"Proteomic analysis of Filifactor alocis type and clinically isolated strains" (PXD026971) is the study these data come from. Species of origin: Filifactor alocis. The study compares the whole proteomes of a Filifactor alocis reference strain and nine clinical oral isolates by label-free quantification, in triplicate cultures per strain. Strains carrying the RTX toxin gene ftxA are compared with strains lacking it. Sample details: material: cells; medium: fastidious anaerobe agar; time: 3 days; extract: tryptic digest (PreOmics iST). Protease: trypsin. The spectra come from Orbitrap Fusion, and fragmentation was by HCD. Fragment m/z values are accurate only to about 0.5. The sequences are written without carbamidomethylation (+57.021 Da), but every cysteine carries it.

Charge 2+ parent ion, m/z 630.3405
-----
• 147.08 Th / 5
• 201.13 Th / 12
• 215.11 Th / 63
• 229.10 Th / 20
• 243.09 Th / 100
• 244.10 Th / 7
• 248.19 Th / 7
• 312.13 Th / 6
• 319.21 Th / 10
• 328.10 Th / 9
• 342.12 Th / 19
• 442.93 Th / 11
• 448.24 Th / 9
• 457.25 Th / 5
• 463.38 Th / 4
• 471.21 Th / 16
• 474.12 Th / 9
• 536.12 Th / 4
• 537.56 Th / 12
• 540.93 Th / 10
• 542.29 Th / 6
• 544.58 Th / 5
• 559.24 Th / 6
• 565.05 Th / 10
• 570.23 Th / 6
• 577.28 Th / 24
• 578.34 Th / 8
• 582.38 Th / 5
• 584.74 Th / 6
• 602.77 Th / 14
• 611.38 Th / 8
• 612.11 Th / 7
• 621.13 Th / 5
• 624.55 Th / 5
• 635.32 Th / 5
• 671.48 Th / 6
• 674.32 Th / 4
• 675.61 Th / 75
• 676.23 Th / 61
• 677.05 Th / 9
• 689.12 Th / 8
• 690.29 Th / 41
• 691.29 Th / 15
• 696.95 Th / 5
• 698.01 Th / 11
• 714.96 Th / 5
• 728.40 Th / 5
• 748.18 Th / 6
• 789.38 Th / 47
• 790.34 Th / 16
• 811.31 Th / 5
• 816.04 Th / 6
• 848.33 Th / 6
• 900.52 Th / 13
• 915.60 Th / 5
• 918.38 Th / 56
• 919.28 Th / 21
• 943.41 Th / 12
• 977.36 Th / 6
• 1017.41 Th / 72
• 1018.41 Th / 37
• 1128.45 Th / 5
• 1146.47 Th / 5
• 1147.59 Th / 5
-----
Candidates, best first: {"LEVEVIEEATK": 0.99}
Modified residues: none | Elemental formula: C55H94N12O21 | Theoretical neutral mass: 1258.6656 Da | Mass error: +0.6 ppm | Bonds covered: 10 of 10 | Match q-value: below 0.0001 | Protein: RNA-binding protein KhpB (khpB, D6GT10)
Peak annotations: y1 (147.08) | a2 (215.11) | b2 (243.09) | y2 (248.19) | y3 (319.21) | b3 (342.12) | y4 (448.24) | b4 (471.21) | a5 (542.29) | y5-H2O (559.24) | b5 (570.23) | y5 (577.28) | y5 iso1 (578.34) | y6 (690.29) | y6 iso1 (691.29) | y7 (789.38) | y7 iso1 (790.34) | y8 (918.38) | y8 iso1 (919.28) | y9 (1017.41) | y9 iso1 (1018.41) | y10-H2O (1128.45) | y10 (1146.47)